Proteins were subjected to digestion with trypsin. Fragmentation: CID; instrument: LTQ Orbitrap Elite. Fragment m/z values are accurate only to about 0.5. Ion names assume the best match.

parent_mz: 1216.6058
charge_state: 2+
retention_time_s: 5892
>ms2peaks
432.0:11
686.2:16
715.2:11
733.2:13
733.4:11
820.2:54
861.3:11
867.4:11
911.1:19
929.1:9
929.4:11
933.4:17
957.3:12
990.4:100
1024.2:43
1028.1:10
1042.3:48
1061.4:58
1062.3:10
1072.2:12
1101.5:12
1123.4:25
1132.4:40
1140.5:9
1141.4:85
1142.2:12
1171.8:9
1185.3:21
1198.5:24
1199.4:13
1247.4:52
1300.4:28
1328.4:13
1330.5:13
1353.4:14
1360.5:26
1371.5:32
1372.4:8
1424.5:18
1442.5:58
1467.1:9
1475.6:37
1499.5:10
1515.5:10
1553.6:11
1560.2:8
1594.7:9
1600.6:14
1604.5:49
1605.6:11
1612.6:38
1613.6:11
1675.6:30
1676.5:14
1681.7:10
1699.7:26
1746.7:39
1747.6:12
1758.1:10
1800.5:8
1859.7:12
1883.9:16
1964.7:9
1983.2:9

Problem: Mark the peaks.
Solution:
- y4, 432.0
- b6, 686.2
- y7-H2O, 715.2
- y7, 733.2
- y8, 820.2
- a9, 929.4
- y9, 933.4
- b9, 957.3
- y10, 990.4
- y11, 1061.4
- y11 iso1, 1062.3
- b10, 1072.2
- y12, 1132.4
- b11, 1185.3
- y13, 1247.4
- b12, 1300.4
- b13-H2O, 1353.4
- y14, 1360.5
- b13, 1371.5
- b13 iso1, 1372.4
- b14-H2O, 1424.5
- b14, 1442.5
- y15, 1475.6
- b15, 1499.5
- b16-H2O, 1594.7
- y16, 1604.5
- y16 iso1, 1605.6
- b16, 1612.6
- b16 iso1, 1613.6
- y17, 1675.6
- y17 iso1, 1676.5
- b17-H2O, 1681.7
- b17, 1699.7
- y18, 1746.7
- y18 iso1, 1747.6
- y19, 1859.7

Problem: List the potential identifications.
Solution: LADC[Carbamidomethyl]LLAAEDLDAAGLSTTVADAR
Assignment confidence: 99%
Not ruled out: none close

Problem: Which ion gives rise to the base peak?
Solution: That peak, m/z 990.4, is y10: the last 10 residues (GLSTTVADAR), charge 1+.

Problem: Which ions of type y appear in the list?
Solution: y4, y7, y8, y9, y10, y11, y12, y13, y14, y15, y16, y17, y18 and y19.

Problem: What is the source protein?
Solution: 1-deoxy-D-xylulose-5-phosphate synthase (dxs, B5ZS68, Rhizobium leguminosarum), residues 517 to 540; number of other genes with the same peptide: 1.

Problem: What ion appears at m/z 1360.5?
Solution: The peak at m/z 1360.5 comes from y14, that is, the last 14 residues (LDAAGLSTTVADAR), charge 1+.